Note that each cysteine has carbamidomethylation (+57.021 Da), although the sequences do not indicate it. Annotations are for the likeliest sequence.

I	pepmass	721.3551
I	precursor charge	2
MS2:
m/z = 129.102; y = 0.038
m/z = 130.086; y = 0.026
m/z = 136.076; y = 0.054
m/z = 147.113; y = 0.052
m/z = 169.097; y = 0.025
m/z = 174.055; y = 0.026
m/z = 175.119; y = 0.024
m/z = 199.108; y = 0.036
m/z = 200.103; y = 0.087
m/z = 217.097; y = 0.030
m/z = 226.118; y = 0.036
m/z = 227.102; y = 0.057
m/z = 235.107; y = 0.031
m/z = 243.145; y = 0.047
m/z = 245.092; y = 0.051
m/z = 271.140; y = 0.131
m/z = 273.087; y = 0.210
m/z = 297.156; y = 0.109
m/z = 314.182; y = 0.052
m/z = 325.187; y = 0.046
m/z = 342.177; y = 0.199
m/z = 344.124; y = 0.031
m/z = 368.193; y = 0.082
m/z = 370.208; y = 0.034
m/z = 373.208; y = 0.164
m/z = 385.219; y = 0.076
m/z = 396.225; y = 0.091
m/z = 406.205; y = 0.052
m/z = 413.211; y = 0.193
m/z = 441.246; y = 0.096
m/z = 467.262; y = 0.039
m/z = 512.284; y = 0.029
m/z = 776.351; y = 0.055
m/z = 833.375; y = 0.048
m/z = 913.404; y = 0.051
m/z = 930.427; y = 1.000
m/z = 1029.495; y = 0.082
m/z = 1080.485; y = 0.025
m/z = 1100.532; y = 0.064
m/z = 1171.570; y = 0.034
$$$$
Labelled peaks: y1 175.119, b3 200.103, a4 243.145, b4 271.140, a5 314.182, int(AVPG) 325.187, b5 342.177, a6 385.219, y4 406.205, b6 413.211, b7 512.284, y8 776.351, y9 833.375, y10-NH3 913.404, y10 930.427, y11 1029.495, y12 1100.532, y13 1171.570
First choice: AAGAAAVPGPSGEGSSR
Confidence: confident
Modified residues: none
Elemental formula: C58H96N20O23
Calculated monoisotopic mass: 1440.6957 Da
Backbone bonds with an ion: 9 of 16
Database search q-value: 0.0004
Precursor neutral mass: 1440.696 Da

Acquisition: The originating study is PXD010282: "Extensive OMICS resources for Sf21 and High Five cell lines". Species in the dataset: Spodoptera frugiperda and Trichoplusia ni. Experimental condition: strain: Sf21; material: cells; extract: tryptic peptides, high pH reversed-phase prefractionated; method: MaxQuant Andromeda peak list, HCD FTMS. Enzymatic digestion was performed using trypsin. Fragment m/z values are singly charged equivalents where a charge could be assigned, and as recorded otherwise.